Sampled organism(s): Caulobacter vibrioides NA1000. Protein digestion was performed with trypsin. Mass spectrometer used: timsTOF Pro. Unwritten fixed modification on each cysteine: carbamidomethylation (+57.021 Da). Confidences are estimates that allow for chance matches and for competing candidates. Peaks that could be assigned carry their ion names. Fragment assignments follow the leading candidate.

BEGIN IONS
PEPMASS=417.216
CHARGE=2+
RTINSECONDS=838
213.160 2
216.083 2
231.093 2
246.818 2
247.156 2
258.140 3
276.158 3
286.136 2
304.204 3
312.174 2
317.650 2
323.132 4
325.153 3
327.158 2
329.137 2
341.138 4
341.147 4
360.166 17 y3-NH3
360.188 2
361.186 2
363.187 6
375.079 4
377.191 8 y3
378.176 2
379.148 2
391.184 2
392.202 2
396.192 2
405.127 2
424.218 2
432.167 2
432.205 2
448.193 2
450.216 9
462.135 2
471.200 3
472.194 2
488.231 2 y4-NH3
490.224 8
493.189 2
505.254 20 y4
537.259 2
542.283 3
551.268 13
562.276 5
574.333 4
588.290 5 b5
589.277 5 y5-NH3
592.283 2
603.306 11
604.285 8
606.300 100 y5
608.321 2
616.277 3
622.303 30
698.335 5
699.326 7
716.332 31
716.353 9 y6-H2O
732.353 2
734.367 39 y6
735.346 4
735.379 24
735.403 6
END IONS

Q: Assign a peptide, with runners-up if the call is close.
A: VQTQMAR
Probability correct: 0.99
Other possibilities: n/a